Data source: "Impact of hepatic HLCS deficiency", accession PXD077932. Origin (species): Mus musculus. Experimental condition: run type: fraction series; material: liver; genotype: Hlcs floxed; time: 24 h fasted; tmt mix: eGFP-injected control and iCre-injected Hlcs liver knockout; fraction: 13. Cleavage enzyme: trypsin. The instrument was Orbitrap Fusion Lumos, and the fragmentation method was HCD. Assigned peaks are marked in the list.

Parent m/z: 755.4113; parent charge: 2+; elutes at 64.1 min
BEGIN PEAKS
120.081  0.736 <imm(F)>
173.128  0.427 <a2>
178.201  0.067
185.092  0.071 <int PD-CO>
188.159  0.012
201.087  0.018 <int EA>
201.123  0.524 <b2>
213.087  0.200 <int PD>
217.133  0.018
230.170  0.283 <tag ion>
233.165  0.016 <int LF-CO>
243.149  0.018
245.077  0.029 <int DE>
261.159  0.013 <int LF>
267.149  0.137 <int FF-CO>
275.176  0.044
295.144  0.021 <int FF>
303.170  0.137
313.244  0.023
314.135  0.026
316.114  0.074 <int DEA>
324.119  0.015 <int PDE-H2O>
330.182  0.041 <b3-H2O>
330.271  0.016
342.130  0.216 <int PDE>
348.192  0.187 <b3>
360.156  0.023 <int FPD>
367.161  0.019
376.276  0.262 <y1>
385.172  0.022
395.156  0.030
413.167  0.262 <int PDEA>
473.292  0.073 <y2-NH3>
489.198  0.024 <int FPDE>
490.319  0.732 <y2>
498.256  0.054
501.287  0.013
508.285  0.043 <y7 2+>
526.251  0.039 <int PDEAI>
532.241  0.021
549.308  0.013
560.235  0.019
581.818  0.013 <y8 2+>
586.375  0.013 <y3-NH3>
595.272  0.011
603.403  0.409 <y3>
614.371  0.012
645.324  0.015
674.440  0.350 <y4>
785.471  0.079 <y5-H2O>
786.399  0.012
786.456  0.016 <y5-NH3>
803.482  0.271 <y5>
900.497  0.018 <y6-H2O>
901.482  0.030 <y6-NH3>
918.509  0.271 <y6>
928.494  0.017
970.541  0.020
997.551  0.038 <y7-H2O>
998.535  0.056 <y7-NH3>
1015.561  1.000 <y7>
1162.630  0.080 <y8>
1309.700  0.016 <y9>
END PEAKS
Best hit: SLFFPDEAINK(+229.16)
Match confidence: very high
Chemical formula: C68[13C]4H109N14[15N]O20 | Calculated monoisotopic mass: 1508.8078 Da | Intensity explained: 92% | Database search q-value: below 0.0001 | Protein match: Glutamate--cysteine ligase catalytic subunit (Gclc, P97494) | Protein positions: 172-182 | Organism: Mus musculus | Measured neutral mass: 1508.808 Da | Order not fixed by the main ion series: S1-L2